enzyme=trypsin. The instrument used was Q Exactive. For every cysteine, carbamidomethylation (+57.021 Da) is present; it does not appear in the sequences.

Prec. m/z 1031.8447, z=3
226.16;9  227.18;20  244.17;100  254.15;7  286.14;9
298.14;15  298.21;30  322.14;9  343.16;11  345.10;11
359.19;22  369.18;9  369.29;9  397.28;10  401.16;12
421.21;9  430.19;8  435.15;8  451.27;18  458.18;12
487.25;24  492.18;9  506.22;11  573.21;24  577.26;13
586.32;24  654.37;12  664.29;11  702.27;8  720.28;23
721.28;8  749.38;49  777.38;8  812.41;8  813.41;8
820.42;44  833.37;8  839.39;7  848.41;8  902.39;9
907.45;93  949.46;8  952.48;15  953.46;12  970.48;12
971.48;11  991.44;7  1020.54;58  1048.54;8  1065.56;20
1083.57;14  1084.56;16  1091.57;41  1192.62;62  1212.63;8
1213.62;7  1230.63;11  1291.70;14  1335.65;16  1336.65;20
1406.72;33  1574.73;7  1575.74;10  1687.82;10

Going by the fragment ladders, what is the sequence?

The uncharged mass of the precursor at m/z 1031.8447 (3+) is 3092.512 Da.

y ions in order from the C-terminus, measured from water plus a proton (19.018):
y2 244.17: +225.15 = a gap that could be K + P
y3 359.19: +115.02 = D
y4 487.25: +128.06 = Q
y5 586.32: +99.07 = V
y6 749.38: +163.06 = Y
y7 820.42: +71.04 = A
y8 907.45: +87.03 = S
y9 1020.54: +113.09 = L/I
y10 1091.57: +71.03 = A
y11 1192.62: +101.05 = T
y12 1291.70: +99.08 = V
y13 1406.72: +115.02 = D
From the last y ion up to MH+: 1686.80 = a gap, not read here

b ladder, read from the N-terminal end, beginning with a proton (1.007):
b2 227.18: +226.17 = a mass that would fit L/I + L/I
b3 298.21: +71.03 = A
b4 397.28: +99.07 = V
b? 812.41: +415.13 = a gap, not read here
b? 970.48: +158.07 = a gap that could be A + S, or G + T
b? 1083.57: +113.09 = L/I
b? 1230.63: +147.06 = F
b? 1574.73: +344.10 = a gap, not read here
b? 1687.82: +113.09 = L/I

So far the sequence reads [gap 226.17]AV[gap 415.13][gap 158.07]LF[gap 344.10]LDVTALSAYVQD[gap 225.15], with masses in place of the unread parts. L stands for leucine or isoleucine, which have the same mass.

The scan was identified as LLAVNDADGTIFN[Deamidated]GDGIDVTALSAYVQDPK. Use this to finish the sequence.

226.17: LL, 226.168 by calculation
415.13: NDAD, 415.134 by calculation
158.07: GT, 158.069 by calculation
344.10: N[Deamidated]GDG, 344.097 by calculation
225.15: PK, 225.148 by calculation
Calculated mass 3092.519 Da; observed 3092.512 Da.

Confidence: probable
Peak labels: {"244.17": "y(2)+ +PK", "359.19": "y(3)+ +D", "487.25": "y(4)+ +Q", "586.32": "y(5)+ +V", "749.38": "y(6)+ +Y", "820.42": "y(7)+ +A", "907.45": "y(8)+ +S", "1020.54": "y(9)+ +L", "1091.57": "y(10)+ +A", "1192.62": "y(11)+ +T", "1291.70": "y(12)+ +V", "1406.72": "y(13)+ +D", "227.18": "b(2)+ +LL", "298.21": "b(3)+ +A", "397.28": "b(4)+ +V", "812.41": "b(8)+", "970.48": "b(10)+ +GT", "1083.57": "b(11)+ +I", "1230.63": "b(12)+ +F", "1574.73": "b(16)+", "1687.82": "b(17)+ +I", "226.16": "y(2)-H2O+", "952.48": "b(10)-H2O+", "953.46": "b(10)-NH3+", "1065.56": "b(11)-H2O+", "1212.63": "b(12)-H2O+", "1213.62": "b(12)-NH3+", "369.29": "a(4)+", "286.14": "internal-DGI", "322.14": "internal-SAY", "343.16": "internal-VQD", "345.10": "internal-N[Deamidated]GDG", "401.16": "internal-DGID", "421.21": "internal-SAYV", "435.15": "internal-FN[Deamidated]GD", "506.22": "internal-YVQD", "1575.74": "b(16)+ isotope"}